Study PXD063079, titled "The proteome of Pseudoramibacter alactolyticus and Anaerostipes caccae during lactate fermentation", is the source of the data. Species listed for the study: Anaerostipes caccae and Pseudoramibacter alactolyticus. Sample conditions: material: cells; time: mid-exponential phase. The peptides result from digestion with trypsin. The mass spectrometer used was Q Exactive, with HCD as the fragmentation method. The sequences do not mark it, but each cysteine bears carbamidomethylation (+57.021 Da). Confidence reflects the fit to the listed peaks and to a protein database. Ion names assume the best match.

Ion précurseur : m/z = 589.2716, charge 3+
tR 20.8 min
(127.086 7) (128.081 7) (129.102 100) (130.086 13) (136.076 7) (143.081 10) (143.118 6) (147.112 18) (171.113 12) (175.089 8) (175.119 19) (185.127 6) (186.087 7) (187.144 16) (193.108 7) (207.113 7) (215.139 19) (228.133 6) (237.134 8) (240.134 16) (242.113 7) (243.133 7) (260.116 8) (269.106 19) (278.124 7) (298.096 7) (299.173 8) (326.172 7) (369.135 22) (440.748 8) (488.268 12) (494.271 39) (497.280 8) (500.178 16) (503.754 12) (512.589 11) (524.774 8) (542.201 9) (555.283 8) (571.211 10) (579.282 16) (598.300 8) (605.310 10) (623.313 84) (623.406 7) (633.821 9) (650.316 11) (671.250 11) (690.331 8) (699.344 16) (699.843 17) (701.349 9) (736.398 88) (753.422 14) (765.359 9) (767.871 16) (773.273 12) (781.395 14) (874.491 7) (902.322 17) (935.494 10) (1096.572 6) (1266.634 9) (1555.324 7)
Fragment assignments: y1 (175.119), int IE-CO (215.139), int IE (243.133), int HM (269.106), int CH (298.096), b3 (369.135), y8-H2O^2+ (488.268), y4 (494.271), y8^2+ (497.280), b4 (500.178), b5 (571.211), y10^2+ (598.300), y5-H2O (605.310), y5 (623.313), y11^2+ (633.821), y12-H2O^2+ (690.331), y12^2+ (699.344), y12^2+ M+1 (699.843), y6 (736.398), y13^2+ (767.871), b7 (773.273), b8 (902.322), y11 (1266.634)
Top candidate: ACHMASDEKIETFAR, confident
Calculated monoisotopic mass: 1764.7923 Da
Error: +0.4 ppm
Explained intensity: 50%
Bonds covered: 10 of 14
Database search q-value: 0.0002
Taxon: Anaerostipes caccae
Precursor neutral mass: 1764.793 Da